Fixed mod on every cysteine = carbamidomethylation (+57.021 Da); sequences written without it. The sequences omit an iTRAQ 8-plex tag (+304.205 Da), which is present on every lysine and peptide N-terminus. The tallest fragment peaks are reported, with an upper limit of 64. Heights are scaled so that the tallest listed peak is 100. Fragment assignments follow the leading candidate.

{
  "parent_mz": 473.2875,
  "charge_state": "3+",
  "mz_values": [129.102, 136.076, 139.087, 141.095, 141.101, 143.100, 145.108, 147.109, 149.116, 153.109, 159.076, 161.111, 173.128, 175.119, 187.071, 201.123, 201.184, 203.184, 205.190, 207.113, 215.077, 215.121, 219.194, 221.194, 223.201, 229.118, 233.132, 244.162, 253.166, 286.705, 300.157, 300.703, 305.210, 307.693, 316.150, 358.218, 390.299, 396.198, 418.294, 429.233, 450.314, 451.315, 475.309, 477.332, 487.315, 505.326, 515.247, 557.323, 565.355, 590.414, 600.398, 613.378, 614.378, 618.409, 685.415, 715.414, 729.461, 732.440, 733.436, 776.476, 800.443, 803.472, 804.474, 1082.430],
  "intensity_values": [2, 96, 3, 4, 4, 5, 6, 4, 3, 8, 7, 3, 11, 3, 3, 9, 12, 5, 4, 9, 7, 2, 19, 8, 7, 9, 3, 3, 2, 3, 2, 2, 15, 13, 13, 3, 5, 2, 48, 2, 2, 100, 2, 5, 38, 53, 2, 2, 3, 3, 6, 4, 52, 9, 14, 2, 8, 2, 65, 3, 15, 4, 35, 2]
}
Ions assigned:
451.315  y1+
614.378  y2+
307.693  y2++
685.415  y3+
800.443  y4+
418.294  b1+
505.326  b2+
618.409  b3+
733.436  b4+
804.474  b5+
487.315  b2-H2O+
600.398  b3-H2O+
390.299  a1+
477.332  a2+
590.414  a3+
776.476  a5+
159.076  int(DA-CO)
173.128  int(SI-CO)
187.071  int(DA)
201.123  int(SI)
229.118  int(ID)
316.150  int(SID)
136.076  Imm-Y
305.210  cleaved tag
Shortlist:
1. LSIDAYK [0.99]
Monoisotopic mass: 1416.8438 Da; Error: -2.2 ppm; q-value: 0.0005; Protein match: E1 ubiquitin-activating enzyme (hUba1, B7G3Z1); Position in protein: 909-915; Organism: Phaeodactylum tricornutum; Observed mass: 1416.841 Da; Order not shown by the fragments: none

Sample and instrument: Sample source (organism): Phaeodactylum tricornutum. For digestion, trypsin was used. Instrument used: LTQ Orbitrap Velos.